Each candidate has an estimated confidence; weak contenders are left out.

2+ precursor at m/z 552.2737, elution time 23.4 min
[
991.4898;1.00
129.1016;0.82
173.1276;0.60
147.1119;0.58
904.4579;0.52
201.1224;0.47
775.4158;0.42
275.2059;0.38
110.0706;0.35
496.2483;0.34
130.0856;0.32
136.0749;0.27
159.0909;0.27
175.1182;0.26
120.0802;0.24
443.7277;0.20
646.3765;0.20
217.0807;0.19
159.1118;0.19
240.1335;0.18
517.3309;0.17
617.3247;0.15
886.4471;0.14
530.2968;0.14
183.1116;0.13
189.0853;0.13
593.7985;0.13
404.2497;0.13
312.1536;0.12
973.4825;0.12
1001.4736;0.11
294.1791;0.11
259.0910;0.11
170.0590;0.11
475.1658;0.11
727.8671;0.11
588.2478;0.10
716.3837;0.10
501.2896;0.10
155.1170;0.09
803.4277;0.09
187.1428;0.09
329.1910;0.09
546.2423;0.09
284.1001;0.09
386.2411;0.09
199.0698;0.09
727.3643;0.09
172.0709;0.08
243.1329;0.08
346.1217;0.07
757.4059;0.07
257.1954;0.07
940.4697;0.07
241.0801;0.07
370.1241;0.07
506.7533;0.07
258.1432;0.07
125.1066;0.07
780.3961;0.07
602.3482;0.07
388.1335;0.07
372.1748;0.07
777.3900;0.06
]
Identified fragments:
m/z 147.1119: y1+
m/z 530.2968: y6+
m/z 617.3247: y7+
m/z 716.3837: y8+
m/z 803.4277: y9+
m/z 129.1016: y1-H2O+
m/z 130.0856: y1-NH3+
m/z 258.1432: y3-NH3+
m/z 284.1001: b2-NH3+
m/z 159.0909: imm. W
Suggested sequence: WNSVSPASAGK
Estimated probability: 99%
Competing matches: none found
Modified residues: none | Chemical formula: C48H74N14O16 | Precursor mass error: -7.1 ppm | Intensity explained: 22% | Organism: Homo sapiens

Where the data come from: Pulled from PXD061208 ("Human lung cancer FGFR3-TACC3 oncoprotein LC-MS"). In terms of species, the sample is from Homo sapiens. The sample: strain: A549; material: cell lysate immunoprecipitate; extract: anti-FLAG immunoprecipitation. Protein cleavage by trypsin. The instrument was Orbitrap Exploris 480, and the fragmentation method was HCD.